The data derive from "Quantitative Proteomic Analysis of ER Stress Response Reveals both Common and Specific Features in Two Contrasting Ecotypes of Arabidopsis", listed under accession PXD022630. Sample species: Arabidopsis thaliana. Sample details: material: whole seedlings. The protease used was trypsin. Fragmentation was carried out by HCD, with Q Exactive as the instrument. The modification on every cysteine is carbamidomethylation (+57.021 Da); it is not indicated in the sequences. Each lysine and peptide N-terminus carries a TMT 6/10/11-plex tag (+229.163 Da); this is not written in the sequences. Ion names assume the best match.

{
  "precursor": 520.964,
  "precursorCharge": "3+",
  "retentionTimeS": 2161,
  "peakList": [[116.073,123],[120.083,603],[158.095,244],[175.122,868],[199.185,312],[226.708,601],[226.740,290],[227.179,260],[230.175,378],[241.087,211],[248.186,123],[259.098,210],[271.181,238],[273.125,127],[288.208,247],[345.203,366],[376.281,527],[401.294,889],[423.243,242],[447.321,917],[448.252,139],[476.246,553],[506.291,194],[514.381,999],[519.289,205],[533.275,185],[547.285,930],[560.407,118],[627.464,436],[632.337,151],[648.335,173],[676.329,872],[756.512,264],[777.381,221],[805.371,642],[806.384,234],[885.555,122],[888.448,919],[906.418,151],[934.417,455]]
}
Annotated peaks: 158.10 is y1-17 | 175.12 is y1 | 199.19 is LI-28 internal | 227.18 is LI internal | 230.18 is cleaved tag | 241.09 is EE-18 internal | 259.10 is EE internal | 271.18 is y2-17 | 288.21 is y2 | 345.20 is b1 | 401.29 is y3 | 448.25 is a2 | 476.25 is b2 | 514.38 is y4 | 519.29 is a3 | 547.29 is b3 | 627.46 is y5 | 648.34 is a4 | 676.33 is b4 | 756.51 is y6 | 777.38 is a5 | 805.37 is b5 | 806.38 is b5 13C | 885.56 is y7 | 906.42 is a6 | 934.42 is b6
Proposed peptide: DMAEEELIILR, probability 99%
Formula: C65[13C]4H118N15[15N]O22S; Calculated mass: 1559.8432 Da; Backbone bonds with an ion: 10 of 10; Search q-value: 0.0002